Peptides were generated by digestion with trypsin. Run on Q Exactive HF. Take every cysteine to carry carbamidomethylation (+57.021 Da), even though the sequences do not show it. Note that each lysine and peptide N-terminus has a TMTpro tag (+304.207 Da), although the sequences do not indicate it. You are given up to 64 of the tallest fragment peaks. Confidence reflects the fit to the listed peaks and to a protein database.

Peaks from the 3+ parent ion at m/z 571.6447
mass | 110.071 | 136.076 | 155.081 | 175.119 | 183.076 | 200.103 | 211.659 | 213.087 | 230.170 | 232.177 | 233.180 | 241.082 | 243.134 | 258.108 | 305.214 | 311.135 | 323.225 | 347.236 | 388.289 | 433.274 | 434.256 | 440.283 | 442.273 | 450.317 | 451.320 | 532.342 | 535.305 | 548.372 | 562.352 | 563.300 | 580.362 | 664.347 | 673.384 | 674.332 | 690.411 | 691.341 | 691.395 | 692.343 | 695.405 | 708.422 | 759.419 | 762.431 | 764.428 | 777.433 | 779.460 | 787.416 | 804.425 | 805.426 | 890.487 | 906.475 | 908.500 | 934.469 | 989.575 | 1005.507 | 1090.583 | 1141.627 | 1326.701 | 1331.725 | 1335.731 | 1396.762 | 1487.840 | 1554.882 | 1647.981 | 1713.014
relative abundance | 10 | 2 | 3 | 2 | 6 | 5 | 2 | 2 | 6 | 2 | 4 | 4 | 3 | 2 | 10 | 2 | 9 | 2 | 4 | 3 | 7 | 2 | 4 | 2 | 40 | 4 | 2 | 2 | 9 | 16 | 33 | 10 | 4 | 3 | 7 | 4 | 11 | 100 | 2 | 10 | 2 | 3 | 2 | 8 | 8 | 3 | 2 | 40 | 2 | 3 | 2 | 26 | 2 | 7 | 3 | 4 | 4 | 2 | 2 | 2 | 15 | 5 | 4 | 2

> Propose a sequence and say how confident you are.
EEEIEAQEK
Confidence: 99%

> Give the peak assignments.
451.320: y1 | 580.362: y2 | 708.422: y3 | 779.460: y4 | 908.500: y5 | 434.256: b1 | 563.300: b2 | 692.343: b3 | 805.426: b4 | 934.469: b5 | 1005.507: b6 | 562.352: y2-H2O | 690.411: y3-H2O | 691.395: y3-NH3 | 762.431: y4-NH3 | 890.487: y5-H2O | 674.332: b3-H2O | 787.416: b4-H2O | 535.305: a2 | 664.347: a3 | 777.433: a4 | 906.475: a5 | 200.103: internal AQ | 243.134: internal EI | 258.108: internal QE | 305.214: cleaved tag

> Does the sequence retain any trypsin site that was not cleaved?
It has none.